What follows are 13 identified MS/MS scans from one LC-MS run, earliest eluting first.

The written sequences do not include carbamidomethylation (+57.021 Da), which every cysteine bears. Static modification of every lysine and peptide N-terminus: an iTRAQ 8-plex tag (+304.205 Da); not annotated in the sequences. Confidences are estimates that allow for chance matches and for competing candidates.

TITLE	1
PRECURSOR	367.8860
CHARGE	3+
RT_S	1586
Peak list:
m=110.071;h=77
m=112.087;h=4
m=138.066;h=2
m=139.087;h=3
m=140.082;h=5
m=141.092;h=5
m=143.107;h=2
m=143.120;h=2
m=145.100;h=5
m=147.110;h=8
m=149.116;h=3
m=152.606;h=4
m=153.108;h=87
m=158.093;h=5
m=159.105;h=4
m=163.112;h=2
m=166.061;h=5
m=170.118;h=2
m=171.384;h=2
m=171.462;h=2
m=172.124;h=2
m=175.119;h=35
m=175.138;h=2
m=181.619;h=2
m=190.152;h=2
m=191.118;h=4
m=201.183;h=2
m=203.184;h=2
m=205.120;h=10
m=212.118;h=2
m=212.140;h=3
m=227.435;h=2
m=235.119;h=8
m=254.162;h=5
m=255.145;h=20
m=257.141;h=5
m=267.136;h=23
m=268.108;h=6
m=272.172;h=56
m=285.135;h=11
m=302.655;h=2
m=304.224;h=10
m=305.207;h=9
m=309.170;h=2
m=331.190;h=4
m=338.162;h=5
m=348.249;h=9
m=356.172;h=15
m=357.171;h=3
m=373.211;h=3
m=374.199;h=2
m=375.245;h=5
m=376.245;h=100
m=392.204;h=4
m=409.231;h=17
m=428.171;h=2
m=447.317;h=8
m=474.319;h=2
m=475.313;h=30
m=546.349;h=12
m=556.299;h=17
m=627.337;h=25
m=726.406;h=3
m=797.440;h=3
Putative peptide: AVAFHPR - firm
Matched peaks: immonium H 110.071 | immonium R-NH3 112.087 | y1-NH3 158.093 | y1 175.119 | y3 2+ 205.120 | internal HP 235.119 | y2-H2O 254.162 | y2-NH3 255.145 | internal FH-CO 257.141 | y2 272.172 | internal FH 285.135 | internal AFH 356.172 | b1 376.245 | y3-NH3 392.204 | y3 409.231 | b2 475.313 | b3 546.349 | y4 556.299 | y5 627.337 | y6 726.406

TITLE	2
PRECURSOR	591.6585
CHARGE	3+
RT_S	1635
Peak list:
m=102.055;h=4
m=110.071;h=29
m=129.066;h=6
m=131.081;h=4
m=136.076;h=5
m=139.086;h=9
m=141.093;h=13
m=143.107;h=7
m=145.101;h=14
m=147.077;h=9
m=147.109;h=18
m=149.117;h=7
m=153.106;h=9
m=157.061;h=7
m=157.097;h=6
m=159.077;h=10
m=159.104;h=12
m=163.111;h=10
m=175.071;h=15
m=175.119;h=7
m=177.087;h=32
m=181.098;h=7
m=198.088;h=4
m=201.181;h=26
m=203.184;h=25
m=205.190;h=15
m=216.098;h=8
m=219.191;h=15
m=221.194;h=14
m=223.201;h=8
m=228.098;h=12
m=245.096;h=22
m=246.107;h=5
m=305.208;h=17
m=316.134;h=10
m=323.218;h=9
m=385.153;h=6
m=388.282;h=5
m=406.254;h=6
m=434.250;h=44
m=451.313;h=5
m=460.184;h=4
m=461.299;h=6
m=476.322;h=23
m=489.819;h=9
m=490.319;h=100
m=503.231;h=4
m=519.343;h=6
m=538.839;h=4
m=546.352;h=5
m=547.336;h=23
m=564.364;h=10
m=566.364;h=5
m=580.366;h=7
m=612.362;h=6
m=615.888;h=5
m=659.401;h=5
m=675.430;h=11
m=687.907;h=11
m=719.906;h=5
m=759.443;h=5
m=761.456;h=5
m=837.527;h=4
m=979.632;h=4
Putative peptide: ELKPM(ox)ASGASSA - firm
Matched peaks: immonium E 102.055 | y2-H2O 159.077 | y2 177.087 | internal ASG 216.098 | y3-H2O 246.107 | tag ion 305.208 | a1 406.254 | b1 434.250 | internal PM(ox)ASG 460.184 | b3 2+ 490.319 | a2 519.343 | b4 2+ 538.839 | b2 547.336 | b5 2+ 612.362 | b8 2+ 719.906 | b3 979.632

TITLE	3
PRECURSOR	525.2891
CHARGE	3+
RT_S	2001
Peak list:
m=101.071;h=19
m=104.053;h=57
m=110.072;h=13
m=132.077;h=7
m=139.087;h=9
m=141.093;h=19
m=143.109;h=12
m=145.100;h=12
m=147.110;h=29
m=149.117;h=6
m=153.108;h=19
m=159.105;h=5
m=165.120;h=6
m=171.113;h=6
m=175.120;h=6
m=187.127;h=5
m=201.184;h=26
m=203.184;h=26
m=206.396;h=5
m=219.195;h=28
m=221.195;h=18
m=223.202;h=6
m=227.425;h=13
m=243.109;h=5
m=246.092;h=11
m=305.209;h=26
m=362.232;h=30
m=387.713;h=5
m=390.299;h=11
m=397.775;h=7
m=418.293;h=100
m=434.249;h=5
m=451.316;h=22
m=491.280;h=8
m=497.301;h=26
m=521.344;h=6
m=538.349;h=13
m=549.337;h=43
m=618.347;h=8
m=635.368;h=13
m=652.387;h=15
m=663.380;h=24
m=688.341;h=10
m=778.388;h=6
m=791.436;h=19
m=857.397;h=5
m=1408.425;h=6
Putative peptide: LMNQMNSK - firm
Matched peaks: immonium Q 101.071 | immonium M 104.053 | internal NQ 243.109 | internal MN 246.092 | a1 390.299 | b1 418.293 | y1 451.316 | a2 521.344 | y2 538.349 | b2 549.337 | y3-NH3 635.368 | y3 652.387 | b3 663.380 | b4 791.436

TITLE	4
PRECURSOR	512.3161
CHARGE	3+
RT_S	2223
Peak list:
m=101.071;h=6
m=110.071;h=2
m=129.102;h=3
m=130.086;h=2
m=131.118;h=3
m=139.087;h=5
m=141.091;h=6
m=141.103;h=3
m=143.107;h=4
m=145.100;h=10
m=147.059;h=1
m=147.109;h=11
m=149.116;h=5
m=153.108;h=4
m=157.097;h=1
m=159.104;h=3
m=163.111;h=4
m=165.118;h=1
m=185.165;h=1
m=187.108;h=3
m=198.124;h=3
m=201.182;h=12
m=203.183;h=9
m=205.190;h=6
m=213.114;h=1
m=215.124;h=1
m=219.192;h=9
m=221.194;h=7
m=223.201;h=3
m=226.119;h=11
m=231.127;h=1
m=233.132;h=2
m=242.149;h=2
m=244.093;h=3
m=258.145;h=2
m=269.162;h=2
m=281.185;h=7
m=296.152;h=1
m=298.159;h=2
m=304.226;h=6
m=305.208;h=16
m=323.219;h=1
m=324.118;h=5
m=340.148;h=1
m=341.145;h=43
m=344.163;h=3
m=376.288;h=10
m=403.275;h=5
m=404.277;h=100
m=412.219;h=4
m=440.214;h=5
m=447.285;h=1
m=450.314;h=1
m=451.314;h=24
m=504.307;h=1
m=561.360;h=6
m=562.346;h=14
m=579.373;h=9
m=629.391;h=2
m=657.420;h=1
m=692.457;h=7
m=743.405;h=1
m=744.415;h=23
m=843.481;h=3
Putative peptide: VPQDVLQK - firm
Matched peaks: immonium Q 101.071 | internal PQ-CO 198.124 | internal PQ 226.119 | internal LQ 242.149 | internal QD 244.093 | tag ion 305.208 | internal PQD 341.145 | a1 376.288 | b1 404.277 | internal PQDV 440.214 | y1 451.314 | y2-H2O 561.360 | y2-NH3 562.346 | y2 579.373 | b3 629.391 | y3 692.457 | b4 744.415 | b5 843.481

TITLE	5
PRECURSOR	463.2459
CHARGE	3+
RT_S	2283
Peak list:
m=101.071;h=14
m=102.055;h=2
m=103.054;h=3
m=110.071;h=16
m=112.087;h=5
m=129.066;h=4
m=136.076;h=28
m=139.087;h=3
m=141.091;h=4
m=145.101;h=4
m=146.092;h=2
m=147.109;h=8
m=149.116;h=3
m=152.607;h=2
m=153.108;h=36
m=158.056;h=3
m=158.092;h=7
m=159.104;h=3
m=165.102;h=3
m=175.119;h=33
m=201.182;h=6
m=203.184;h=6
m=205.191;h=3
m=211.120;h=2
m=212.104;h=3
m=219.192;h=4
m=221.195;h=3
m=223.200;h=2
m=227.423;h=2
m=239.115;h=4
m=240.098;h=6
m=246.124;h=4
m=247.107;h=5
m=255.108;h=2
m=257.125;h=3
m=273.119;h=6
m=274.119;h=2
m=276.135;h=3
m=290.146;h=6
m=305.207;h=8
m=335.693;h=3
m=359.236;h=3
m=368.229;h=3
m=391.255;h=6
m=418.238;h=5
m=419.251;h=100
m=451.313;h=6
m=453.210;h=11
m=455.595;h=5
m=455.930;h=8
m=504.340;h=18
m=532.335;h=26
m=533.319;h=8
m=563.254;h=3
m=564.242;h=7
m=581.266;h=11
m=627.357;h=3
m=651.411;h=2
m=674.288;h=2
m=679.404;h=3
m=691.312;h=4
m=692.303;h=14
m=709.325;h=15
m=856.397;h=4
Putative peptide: NLFQQYDR - firm
Matched peaks: immonium Q 101.071 | immonium R-NH3 112.087 | immonium Y 136.076 | y1-NH3 158.092 | y1 175.119 | internal QQ 257.125 | y2-NH3 273.119 | internal FQ 276.135 | y2 290.146 | a1 391.255 | b1 419.251 | y3 453.210 | a2 504.340 | b2 532.335 | y4-H2O 563.254 | y4-NH3 564.242 | y4 581.266 | a3 651.411 | b3 679.404 | y5-H2O 691.312 | y5-NH3 692.303 | y5 709.325 | y6 856.397

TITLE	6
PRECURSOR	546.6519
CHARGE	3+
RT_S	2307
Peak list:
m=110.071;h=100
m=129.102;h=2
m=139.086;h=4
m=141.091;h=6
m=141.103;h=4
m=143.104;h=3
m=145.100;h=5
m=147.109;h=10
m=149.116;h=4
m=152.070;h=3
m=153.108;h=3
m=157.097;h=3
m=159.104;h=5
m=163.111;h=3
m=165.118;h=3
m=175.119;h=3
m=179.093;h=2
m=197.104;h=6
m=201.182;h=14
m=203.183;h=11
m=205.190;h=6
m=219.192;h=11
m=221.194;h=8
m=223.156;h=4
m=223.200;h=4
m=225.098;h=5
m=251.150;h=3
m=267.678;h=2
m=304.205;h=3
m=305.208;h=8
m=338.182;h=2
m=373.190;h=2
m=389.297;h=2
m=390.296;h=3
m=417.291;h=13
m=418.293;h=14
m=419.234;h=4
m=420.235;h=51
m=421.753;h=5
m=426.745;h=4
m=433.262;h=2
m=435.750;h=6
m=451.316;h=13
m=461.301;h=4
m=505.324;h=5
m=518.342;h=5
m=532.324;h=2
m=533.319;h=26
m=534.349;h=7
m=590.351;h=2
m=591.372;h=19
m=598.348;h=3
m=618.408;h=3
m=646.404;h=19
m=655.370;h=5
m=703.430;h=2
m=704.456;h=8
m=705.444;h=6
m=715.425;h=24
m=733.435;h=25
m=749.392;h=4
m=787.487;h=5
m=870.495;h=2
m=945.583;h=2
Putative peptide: DILSHLGM(ox)K - firm
Matched peaks: immonium H 110.071 | internal SH-CO 197.104 | internal HL-CO 223.156 | internal SH 225.098 | internal HL 251.150 | tag ion 305.208 | internal LSH 338.182 | b1 420.235 | b5-H2O 2+ 426.745 | b5 2+ 435.750 | y1 451.316 | a2 505.324 | b2 533.319 | y2-CH4SO 534.349 | y3-CH4SO 591.372 | y2 598.348 | a3 618.408 | b3 646.404 | y3 655.370 | y4-CH4SO 704.456 | a4 705.444 | b4-H2O 715.425 | b4 733.435 | b5 870.495

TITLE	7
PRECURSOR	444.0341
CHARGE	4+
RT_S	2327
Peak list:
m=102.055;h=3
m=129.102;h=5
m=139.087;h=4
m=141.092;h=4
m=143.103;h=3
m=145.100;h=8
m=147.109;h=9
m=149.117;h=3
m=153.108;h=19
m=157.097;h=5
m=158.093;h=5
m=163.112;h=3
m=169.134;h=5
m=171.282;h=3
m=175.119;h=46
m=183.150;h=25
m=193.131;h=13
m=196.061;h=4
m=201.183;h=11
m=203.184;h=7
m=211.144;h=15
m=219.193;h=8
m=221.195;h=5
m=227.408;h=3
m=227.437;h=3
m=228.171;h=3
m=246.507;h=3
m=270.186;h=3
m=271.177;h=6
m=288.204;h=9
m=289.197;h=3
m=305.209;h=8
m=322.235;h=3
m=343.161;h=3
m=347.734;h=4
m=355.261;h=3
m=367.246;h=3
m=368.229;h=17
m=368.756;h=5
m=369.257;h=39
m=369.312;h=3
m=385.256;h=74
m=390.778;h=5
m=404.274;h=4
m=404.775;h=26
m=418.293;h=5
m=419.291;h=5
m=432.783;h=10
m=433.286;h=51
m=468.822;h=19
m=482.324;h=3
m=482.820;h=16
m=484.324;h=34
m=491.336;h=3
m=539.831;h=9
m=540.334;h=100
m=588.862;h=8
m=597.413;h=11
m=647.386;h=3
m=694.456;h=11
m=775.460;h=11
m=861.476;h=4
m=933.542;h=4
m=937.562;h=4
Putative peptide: KAGVDPLVPLR - firm
Matched peaks: internal GV-CO 129.102 | internal GV 157.097 | y1-NH3 158.093 | y1 175.119 | internal PL-CO 183.150 | y3 2+ 193.131 | internal PL 211.144 | y2-NH3 271.177 | y2 288.204 | internal AGVD 343.161 | y6 2+ 347.734 | y3-H2O 367.246 | y3-NH3 368.229 | b1 2+ 369.257 | y3 385.256 | b2 2+ 404.775 | b3 2+ 433.286 | b4 2+ 482.820 | y4 484.324 | b5 2+ 540.334 | b6 2+ 588.862 | y5 597.413 | y6 694.456

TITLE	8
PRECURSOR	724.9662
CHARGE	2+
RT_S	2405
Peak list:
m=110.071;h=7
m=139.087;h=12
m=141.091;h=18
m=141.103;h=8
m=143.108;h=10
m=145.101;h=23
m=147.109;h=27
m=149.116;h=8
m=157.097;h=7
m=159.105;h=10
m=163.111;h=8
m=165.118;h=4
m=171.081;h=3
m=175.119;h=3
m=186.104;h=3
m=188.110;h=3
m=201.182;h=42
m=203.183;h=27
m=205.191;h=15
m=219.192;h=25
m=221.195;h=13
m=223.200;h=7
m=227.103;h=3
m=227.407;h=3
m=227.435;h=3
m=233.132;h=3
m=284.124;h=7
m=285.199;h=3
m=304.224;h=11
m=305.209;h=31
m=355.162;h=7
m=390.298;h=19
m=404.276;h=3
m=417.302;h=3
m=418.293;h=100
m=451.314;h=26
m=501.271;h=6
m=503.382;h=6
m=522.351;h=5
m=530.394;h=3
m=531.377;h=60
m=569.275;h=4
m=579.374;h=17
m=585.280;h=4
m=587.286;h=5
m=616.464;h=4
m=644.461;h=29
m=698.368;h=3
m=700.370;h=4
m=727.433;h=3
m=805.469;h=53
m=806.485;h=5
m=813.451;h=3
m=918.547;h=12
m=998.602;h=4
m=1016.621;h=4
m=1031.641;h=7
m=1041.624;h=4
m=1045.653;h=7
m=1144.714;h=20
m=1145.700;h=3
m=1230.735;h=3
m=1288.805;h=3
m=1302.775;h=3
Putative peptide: IILPEGAK - firm
Matched peaks: internal PE 227.103 | internal PEG 284.124 | tag ion 305.209 | a1 390.298 | b1 418.293 | y1 451.314 | a2 503.382 | y2 522.351 | b2 531.377 | y3 579.374 | a3 616.464 | b3 644.461 | y5 805.469 | y6 918.547 | b7 998.602 | y7 1031.641

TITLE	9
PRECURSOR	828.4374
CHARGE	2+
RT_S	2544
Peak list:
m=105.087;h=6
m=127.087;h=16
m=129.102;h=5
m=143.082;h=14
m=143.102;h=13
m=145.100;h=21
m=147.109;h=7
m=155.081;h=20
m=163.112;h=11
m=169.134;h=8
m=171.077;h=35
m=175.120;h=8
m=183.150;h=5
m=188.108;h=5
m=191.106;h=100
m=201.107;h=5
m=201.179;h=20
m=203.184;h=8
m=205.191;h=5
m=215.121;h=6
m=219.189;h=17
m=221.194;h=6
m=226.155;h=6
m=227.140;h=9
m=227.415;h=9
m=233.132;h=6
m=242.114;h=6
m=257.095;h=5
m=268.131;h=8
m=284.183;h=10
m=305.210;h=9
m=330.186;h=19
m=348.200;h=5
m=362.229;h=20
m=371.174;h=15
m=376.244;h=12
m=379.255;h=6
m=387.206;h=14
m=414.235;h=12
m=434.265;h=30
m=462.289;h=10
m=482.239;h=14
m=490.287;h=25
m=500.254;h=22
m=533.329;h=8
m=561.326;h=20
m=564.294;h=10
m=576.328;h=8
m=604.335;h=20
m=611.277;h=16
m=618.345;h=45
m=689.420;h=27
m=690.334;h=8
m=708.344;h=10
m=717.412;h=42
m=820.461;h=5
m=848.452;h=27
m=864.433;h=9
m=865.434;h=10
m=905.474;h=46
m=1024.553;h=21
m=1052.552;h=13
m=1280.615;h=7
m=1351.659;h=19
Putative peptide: AAELLQDEYSGR - good
Matched peaks: y1 175.120 | b1 376.244 | y4 482.239 | b3 576.328 | y5 611.277 | b4 689.420 | y11 1280.615

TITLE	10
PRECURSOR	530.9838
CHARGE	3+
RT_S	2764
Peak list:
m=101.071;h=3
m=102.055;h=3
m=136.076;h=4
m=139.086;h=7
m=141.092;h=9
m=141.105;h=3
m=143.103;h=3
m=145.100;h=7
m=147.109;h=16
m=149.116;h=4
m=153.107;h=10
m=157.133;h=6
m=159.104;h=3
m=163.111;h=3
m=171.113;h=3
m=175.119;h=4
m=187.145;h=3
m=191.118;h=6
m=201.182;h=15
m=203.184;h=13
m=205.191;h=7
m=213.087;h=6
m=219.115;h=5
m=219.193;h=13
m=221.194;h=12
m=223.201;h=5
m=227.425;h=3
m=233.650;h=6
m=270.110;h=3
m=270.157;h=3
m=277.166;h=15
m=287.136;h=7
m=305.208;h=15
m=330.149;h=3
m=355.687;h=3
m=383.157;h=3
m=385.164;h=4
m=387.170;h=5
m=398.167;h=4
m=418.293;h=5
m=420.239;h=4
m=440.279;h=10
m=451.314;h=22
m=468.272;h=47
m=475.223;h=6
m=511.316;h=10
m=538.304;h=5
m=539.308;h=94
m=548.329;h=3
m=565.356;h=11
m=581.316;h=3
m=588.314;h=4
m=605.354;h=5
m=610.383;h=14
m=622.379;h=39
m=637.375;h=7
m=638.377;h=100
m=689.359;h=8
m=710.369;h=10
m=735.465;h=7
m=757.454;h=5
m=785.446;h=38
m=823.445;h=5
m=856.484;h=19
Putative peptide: YAVFALGNK - firm
Matched peaks: immonium Y 136.076 | internal AV 171.113 | tag ion 305.208 | a1 440.279 | y1 451.314 | b1 468.272 | a2 511.316 | b2 539.308 | y2-NH3 548.329 | y2 565.356 | y3-NH3 605.354 | a3 610.383 | y3 622.379 | b3 638.377 | y4 735.465 | a4 757.454 | b4 785.446 | b5 856.484

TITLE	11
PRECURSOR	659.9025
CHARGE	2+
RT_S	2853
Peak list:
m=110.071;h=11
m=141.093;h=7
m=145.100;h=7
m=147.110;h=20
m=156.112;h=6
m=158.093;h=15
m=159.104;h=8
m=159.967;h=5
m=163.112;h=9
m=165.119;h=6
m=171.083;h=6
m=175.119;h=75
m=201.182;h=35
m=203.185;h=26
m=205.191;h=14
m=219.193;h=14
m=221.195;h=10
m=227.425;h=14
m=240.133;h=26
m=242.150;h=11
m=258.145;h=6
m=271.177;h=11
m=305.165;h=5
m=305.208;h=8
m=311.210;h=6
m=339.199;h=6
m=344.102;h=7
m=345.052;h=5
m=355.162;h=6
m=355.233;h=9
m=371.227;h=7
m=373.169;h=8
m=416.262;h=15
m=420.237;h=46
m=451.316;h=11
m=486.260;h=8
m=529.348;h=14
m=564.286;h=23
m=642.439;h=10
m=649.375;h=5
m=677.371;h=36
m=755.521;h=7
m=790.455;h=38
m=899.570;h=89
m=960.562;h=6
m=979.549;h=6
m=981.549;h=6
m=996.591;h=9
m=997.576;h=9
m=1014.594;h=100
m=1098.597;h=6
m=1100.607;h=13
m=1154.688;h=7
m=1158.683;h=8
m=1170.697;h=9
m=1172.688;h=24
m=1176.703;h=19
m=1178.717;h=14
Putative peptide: DGSLLIGALR - firm
Matched peaks: y1-NH3 158.093 | y1 175.119 | internal GSL-H2O 240.133 | internal IGA 242.150 | internal GSL 258.145 | y2-NH3 271.177 | internal LIGA 355.233 | internal GSLL 371.227 | y4 416.262 | b1 420.237 | y5 529.348 | b3 564.286 | y6 642.439 | b4 677.371 | y7 755.521 | b5 790.455 | y9 899.570 | b7 960.562

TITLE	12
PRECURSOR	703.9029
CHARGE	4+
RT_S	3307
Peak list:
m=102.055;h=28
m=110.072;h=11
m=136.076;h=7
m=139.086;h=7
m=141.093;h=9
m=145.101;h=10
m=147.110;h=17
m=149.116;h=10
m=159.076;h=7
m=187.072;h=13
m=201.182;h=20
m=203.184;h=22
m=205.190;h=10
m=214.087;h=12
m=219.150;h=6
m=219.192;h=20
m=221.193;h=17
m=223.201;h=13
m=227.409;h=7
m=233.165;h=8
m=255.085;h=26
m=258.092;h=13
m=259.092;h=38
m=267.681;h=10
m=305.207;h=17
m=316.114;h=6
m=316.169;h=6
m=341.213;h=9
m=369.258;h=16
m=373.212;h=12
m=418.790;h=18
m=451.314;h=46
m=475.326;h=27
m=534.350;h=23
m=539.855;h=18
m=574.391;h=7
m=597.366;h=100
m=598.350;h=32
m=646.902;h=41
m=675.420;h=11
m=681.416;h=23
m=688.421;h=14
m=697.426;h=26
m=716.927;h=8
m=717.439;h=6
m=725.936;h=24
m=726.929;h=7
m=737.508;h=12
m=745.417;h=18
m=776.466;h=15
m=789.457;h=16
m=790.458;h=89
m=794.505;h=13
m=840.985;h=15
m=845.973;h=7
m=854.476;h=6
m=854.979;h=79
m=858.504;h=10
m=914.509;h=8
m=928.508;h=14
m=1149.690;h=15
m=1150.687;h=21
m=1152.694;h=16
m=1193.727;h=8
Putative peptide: KVLEDVTGEEFVLFM(ox)K - firm
Matched peaks: immonium E 102.055 | internal TG 159.076 | internal GE 187.072 | internal EE 259.092 | internal GEE 316.114 | y3-CH4SO 2+ 341.213 | b1 2+ 369.258 | y3 2+ 373.212 | b2 2+ 418.790 | y1 451.314 | y2-CH4SO 534.350 | b4 2+ 539.855 | b5 2+ 597.366 | y2 598.350 | b6 2+ 646.902 | y3-CH4SO 681.416 | b7-H2O 2+ 688.421 | b7 2+ 697.426 | b8-H2O 2+ 716.927 | b8 2+ 725.936 | b1 737.508 | y3 745.417 | b9 2+ 790.458 | y4-CH4SO 794.505 | b10-H2O 2+ 845.973 | b10 2+ 854.979 | y4 858.504 | b11 2+ 928.508 | b5 1193.727

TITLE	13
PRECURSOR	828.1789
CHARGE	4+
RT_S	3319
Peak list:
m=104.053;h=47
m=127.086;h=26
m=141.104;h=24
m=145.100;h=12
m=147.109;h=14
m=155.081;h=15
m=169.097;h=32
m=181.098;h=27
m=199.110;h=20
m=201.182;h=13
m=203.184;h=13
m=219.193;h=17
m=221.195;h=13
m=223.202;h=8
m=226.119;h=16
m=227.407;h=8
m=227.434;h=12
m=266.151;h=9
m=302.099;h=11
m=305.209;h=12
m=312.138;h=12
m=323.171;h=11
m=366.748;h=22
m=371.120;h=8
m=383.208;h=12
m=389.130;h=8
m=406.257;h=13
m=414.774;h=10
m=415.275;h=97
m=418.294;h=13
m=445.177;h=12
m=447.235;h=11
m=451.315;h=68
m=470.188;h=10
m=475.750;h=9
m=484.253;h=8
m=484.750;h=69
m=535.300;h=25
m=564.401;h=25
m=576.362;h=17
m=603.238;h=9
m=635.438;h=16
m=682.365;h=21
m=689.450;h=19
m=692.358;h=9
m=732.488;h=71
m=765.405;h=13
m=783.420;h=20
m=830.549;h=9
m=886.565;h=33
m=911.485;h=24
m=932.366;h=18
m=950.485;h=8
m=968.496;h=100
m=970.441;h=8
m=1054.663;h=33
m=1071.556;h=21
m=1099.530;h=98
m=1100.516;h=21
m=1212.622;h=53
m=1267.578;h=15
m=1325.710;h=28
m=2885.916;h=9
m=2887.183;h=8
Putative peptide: TEFTQGMILPTMNGESVDPAGPPALK - good
Matched peaks: immonium M 104.053 | internal GP-CO 127.086 | internal GP 155.081 | internal PA 169.097 | internal PAG 226.119 | internal PPA 266.151 | tag ion 305.209 | internal PAGP 323.171 | y4 2+ 366.748 | b1 406.257 | y5 2+ 415.275 | y1 451.315 | b2 535.300 | y2 564.401 | y3 635.438 | b3 682.365 | y4 732.488 | b4-H2O 765.405 | b4 783.420 | y6 886.565 | b5 911.485 | b6-H2O 950.485 | b6 968.496 | y8 1054.663 | b7 1099.530 | b8 1212.622 | b9 1325.710
Another precursor seems to contribute: LASLPTTLDPAEYDISSETR/3 at m/z 828.43, with b3 576.362 | b4 689.450 | y6 692.358 | y8 970.441 | y11 1267.578

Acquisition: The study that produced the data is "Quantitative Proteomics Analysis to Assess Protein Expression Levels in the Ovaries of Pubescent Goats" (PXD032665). The origin of the sample is Capra hircus. Sample details: strain: Anhui white goat; material: ovary; itraq mix: prepubertal and pubertal ovaries. Cleavage enzyme: trypsin. Spectrometer: Q Exactive HF.